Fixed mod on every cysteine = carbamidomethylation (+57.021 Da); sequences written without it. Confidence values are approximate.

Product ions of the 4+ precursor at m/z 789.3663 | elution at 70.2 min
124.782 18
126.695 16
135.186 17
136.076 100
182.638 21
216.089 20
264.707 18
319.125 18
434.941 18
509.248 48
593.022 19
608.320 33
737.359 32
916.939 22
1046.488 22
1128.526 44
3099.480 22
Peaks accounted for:
- y5+, 509.248
- y6+ +V, 608.320
- y7+ +E, 737.359
- b19++, 1046.488
- b16-NH3++, 916.939
- immonium Y, 136.076
ID: DDQIMRSTLPHHMVTSQGGYYEVGYGGR - 60%
Observed mass: 3153.436 Da

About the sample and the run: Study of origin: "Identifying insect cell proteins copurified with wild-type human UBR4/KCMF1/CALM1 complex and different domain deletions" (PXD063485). Species: Trichoplusia ni. Recorded for this sample: strain: High Five cells; material: purified recombinant human UBR4/KCMF1/CALM1 complex with copurified insect proteins; extract: HisTrap affinity and size-exclusion purification. The proteins underwent Asp-N digestion. Recorded with HCD fragmentation (instrument: Orbitrap Exploris 480).